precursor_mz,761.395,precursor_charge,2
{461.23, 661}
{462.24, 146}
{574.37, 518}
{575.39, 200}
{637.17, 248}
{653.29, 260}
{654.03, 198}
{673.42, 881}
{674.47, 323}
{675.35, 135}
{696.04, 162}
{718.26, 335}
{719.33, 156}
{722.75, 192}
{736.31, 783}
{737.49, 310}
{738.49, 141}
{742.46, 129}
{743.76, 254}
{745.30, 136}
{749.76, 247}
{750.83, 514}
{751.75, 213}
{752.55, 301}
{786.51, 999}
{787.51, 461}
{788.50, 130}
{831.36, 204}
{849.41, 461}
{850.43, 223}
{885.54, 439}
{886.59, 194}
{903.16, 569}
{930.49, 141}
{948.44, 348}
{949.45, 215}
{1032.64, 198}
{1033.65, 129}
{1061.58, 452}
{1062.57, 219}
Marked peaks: 461.23 y4, 574.37 y5, 673.42 y6, 786.51 y7, 885.54 y8, 1032.64 y9, 653.29 y12(2+), 637.17 b6, 736.31 b7, 849.41 b8, 948.44 b9, 1061.58 b10, 831.36 b8-18, 930.49 b9-18, 752.55 precursor-18(2+), 462.24 y4+i, 575.39 y5+i, 674.47 y6+i, 737.49 b7+i, 787.51 y7+i, 850.43 b8+i, 886.59 y8+i, 949.45 b9+i, 1033.65 y9+i, 1062.57 b10+i
Putative peptide: TDTGDFVIVINAEK, high, 99%
Modified residues: none; Chemical formula: C67H108N16O24; Backbone bonds with an ion: 7 of 13; Cleavage: one end was not made by the enzyme

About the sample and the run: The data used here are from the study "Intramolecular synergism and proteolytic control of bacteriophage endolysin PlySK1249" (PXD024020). Species listed for the study: Streptococcus agalactiae FSL S3-026 and Streptococcus dysgalactiae subsp. equisimilis SK1249. The digest was prepared with trypsin. Low-resolution MS/MS; allow 0.5 m/z on fragment masses.